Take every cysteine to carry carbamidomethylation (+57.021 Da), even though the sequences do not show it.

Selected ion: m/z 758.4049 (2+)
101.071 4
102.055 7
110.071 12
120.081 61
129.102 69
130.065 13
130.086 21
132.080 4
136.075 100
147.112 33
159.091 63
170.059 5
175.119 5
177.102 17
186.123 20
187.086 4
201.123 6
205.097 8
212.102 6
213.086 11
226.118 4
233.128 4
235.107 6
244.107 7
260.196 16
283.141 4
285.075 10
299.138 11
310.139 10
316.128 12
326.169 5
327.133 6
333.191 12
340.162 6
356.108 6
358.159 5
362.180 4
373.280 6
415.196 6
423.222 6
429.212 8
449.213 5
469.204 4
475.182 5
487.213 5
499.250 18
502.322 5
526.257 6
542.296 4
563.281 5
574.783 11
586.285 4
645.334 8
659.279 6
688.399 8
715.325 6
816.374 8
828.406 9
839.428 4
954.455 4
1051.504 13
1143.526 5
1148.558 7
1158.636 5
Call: GDGKEDLIWEILK (0.99)
Mods: none; Calculated mass: 1514.7981 Da; Observed mass: 1514.795 Da; Termini: one end was not made by the enzyme; Order not shown by the fragments: G1-K4, D6-L7
Matched peaks: 147.112: y1 | 260.196: y2 | 373.280: y3 | 502.322: y4 | 688.399: y5 | 1158.636: y9 | 487.213: b5 | 715.325: b7 | 828.406: b8 | 1143.526: b10 | 129.102: y1-H2O | 130.086: y1-NH3 | 340.162: b4-H2O | 469.204: b5-H2O | 358.159: internal EDL | 429.212: internal IWE | 542.296: internal LIWE | 102.055: immonium E | 159.091: immonium W

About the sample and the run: The sample was obtained from Rattus norvegicus. The digest was prepared with trypsin.